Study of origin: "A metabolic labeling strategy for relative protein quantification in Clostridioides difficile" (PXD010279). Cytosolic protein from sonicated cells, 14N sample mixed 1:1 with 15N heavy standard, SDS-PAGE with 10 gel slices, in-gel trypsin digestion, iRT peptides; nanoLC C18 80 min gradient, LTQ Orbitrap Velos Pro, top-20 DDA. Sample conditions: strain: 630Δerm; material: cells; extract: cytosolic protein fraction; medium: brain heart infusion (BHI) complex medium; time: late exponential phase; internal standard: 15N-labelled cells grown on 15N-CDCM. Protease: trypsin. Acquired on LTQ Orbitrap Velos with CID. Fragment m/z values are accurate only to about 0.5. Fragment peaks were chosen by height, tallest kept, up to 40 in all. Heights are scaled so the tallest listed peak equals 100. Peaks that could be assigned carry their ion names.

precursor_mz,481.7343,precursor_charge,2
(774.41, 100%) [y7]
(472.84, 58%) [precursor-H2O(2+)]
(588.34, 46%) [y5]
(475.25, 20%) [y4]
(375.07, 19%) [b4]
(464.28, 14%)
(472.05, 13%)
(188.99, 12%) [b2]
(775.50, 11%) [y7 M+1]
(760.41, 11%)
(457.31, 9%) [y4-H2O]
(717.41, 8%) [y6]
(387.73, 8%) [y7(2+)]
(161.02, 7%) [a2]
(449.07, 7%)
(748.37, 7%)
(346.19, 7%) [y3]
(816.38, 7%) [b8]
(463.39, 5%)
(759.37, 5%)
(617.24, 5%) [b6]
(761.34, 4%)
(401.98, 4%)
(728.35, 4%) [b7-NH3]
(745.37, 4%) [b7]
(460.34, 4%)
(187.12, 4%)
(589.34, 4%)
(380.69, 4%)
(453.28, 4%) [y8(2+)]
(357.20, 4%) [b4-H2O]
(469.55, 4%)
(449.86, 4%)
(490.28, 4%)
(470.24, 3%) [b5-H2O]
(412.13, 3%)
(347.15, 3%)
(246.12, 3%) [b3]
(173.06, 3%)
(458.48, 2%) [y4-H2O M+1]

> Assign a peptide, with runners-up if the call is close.
GMGEIEQAK
Match confidence: 99%

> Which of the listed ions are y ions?
y3, y4, y5, y6, y7 and y8.

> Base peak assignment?
mz=774.41; ion=y7; description=the last 7 residues (GEIEQAK), charge 1+